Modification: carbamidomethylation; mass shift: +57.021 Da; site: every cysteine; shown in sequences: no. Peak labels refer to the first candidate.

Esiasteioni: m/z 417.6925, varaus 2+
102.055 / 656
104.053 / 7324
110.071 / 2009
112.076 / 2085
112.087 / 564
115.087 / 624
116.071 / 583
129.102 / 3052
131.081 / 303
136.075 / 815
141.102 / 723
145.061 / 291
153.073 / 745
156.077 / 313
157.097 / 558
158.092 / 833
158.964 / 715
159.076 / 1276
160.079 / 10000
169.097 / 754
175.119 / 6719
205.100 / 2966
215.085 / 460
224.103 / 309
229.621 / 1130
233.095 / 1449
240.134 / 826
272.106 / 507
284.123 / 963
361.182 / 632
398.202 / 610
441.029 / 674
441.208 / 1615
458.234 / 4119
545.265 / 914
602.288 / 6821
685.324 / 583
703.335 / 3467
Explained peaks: 104.053 (M immonium), 112.087 (R-NH3 immonium), 131.081 (TG-CO internal), 141.102 (PA-CO internal), 145.061 (GS internal), 158.092 (y_1-NH3), 159.076 (TG internal), 169.097 (PA internal), 175.119 (y_1), 205.100 (a_2), 215.085 (b_2-H2O), 229.621 (y_4++), 233.095 (b_2), 272.106 (b_3-H2O), 284.123 (PAD internal), 361.182 (y_3), 441.208 (y_4-NH3), 458.234 (y_4), 545.265 (y_5), 602.288 (y_6), 685.324 (y_7-H2O), 703.335 (y_7)
Sequence: MTGSPADR
Est. probability: 99%
Formula: C32H55N11O13S
Precursor mass error: +0.4 ppm
Bond coverage: 6 of 7
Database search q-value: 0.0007
From protein: Meprin A subunit alpha (Mep1a, Q64230)
Location: 351-358
Species: Rattus norvegicus
Measured neutral mass: 833.370 Da
Order taken from the database: A6-D7

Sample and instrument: Derived from Rattus norvegicus. Sample conditions: method: nanoLC-MS/MS, data-dependent acquisition, label-free. Enzymatic digestion was performed using trypsin.